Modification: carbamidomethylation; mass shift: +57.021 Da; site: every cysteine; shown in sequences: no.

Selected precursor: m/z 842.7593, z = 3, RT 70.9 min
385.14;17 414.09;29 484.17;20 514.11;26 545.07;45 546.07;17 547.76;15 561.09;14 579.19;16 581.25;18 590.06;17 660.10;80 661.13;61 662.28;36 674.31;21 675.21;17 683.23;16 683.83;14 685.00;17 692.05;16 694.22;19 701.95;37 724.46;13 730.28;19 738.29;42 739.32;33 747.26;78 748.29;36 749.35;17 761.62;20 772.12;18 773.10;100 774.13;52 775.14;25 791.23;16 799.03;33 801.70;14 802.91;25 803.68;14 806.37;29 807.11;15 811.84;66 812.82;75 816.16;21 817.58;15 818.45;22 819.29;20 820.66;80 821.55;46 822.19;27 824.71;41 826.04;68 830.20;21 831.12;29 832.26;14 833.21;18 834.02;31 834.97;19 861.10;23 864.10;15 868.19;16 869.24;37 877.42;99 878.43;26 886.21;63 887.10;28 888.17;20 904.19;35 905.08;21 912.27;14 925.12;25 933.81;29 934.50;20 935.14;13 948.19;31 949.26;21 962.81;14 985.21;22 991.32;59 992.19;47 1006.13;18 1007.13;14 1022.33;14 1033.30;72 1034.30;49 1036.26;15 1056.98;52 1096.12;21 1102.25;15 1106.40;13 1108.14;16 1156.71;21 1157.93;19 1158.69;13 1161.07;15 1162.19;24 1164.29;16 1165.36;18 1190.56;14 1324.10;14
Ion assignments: 414.09 y4 | 545.07 y5 +M | 660.10 y6 +D | 773.10 y7 +I | 886.21 y8 +I | 1033.30 y9 +F | 581.25 y10^2 +Q | 811.84 y14^2 | 1022.33 y17^2 +KEY | 1164.29 y20^2 +ADV | 904.19 b8 | 683.23 b12^2 | 747.26 b13^2 +Q | 820.66 b14^2 +F | 877.42 b15^2 +I | 933.81 b16^2 +I | 991.32 b17^2 +D | 1056.98 b18^2 +M | 1190.56 b21^2 +PGL | 546.07 y5 13C | 774.13 y7 13C | 887.10 y8 13C | 905.08 b8 13C | 1034.30 y9 13C
Proposed peptides: {"TPADVKEYPNSYQFIIDMPGLK": "almost certain"}
Molecular formula: C116H176N26O35S
Mass error: +1.9 ppm
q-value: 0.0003
Residues whose order the peaks leave open: T1-P2, A3-V5, K6-Y8, P9-Y12, P19-L21

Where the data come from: Proteins were digested with trypsin. Fragmentation | CID. Fragment tolerance: 0.5 m/z.